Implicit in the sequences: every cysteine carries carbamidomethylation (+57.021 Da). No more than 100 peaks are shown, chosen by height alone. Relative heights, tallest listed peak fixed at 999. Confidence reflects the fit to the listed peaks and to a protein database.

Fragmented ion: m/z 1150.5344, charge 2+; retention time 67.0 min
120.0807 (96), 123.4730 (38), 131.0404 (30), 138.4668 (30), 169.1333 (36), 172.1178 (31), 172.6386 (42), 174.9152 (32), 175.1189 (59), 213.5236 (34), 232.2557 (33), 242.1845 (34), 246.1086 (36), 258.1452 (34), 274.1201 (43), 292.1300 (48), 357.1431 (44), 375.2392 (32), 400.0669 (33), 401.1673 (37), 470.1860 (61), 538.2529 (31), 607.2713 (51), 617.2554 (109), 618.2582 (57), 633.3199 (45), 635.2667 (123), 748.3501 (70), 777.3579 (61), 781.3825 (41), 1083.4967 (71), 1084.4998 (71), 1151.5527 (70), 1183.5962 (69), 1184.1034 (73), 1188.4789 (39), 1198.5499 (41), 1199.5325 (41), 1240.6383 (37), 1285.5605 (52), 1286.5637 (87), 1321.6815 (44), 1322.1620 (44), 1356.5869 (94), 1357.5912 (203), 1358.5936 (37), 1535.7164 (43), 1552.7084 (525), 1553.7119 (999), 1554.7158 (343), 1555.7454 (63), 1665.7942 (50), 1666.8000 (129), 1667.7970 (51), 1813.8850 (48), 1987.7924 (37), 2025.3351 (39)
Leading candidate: DDIGSFLPVASDSTDFEESLR
Certainty: fairly confident, 90%
Molecular formula: C99H150N24O39; Calculated mass: 2299.0492 Da; Intensity explained: 36%; Cleavages seen: 9 of 20; Measured neutral mass: 2299.054 Da; Order not fixed by the main ion series: D1-G4, S5-F6, P8-V9, S11-D12, S13-F16, S19-L20
Labelled peaks: 120.0807 [F immonium] | 175.1189 [y1] | 258.1452 [internal-IGS] | 274.1201 [internal-GSF-H2O] | 292.1300 [internal-GSF] | 375.2392 [y3] | 401.1673 [b4] | 470.1860 [b5-H2O] | 607.2713 [a6] | 617.2554 [b6-H2O] | 618.2582 [b6-H2O M+1] | 633.3199 [y5] | 635.2667 [b6] | 748.3501 [b7] | 1083.4967 [y9] | 1084.4998 [y20-NH3++] | 1285.5605 [y11] | 1356.5869 [y12] | 1552.7084 [y14] | 1665.7942 [y15]

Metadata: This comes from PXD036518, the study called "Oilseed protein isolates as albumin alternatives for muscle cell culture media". Recorded for this sample: organism: Brassica napus; material: rapeseed protein isolate; extract: alkaline extraction, acid precipitation, soluble at pH 7.2, ultrafiltration 3 kDa. The peptides come from proteins digested with trypsin. Spectra were acquired by HCD fragmentation; the instrument was Orbitrap Exploris 480.